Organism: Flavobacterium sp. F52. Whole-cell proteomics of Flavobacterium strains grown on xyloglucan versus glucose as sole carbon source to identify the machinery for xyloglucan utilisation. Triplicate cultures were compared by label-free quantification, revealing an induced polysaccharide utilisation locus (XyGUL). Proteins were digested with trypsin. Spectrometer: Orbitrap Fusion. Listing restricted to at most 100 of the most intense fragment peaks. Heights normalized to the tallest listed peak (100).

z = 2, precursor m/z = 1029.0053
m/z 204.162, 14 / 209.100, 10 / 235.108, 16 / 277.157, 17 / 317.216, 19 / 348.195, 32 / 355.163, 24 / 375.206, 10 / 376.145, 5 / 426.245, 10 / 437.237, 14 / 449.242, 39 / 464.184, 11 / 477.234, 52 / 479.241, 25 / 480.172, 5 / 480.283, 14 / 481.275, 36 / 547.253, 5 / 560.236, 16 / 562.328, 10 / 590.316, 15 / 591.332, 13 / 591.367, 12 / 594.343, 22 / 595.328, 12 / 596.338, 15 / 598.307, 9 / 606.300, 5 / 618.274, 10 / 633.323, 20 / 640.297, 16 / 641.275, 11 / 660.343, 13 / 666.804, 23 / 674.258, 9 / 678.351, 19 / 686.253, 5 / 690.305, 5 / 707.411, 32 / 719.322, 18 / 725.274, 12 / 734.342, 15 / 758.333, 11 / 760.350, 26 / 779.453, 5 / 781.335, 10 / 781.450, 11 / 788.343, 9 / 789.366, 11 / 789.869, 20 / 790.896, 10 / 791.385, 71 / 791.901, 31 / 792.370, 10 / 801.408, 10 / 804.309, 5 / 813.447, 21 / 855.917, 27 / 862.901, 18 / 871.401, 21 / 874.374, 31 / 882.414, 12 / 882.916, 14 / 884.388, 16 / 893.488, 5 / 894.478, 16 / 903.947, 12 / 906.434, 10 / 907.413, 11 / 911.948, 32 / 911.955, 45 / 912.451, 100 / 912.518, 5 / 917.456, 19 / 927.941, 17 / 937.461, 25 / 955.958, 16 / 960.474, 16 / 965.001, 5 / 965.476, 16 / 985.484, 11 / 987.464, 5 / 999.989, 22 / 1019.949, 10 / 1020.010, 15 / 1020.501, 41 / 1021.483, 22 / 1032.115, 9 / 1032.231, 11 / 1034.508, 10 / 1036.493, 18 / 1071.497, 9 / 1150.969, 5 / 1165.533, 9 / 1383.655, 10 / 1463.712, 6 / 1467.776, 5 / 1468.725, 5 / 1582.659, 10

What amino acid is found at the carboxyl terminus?
K, that is, lysine.

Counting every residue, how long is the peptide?
The peptide has 18 residues.

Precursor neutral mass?
The value is 2055.996 Da, the product of (m/z − 1.00728) and 2.

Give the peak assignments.
235.108: b2 | 317.216: y3 | 348.195: b3 | 449.242: a4 | 477.234: b4 | 480.283: y4 | 562.328: a5 | 590.316: b5 | 633.323: y11^2 | 640.297: b11^2 | 666.804: b12-H2O^2 | 707.411: y6 | 734.342: y13^2 | 789.366: b14^2 | 789.869: b14^2 iso1 | 790.896: y14^2 | 792.370: b7 | 893.488: y8 | 907.413: b8 | 911.955: y16^2 | 955.958: b17^2 | 985.484: y17^2 | 1020.010: parent-H2O^2 | 1020.501: parent-NH3^2 | 1463.712: b13

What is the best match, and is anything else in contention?
SFIEISDDKEDAINYLGK
Confidence in the match: 99%
Other contenders: none in contention

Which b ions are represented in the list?
b2, b3, b4, b5, b7, b8, b11, b13, b14 and b17.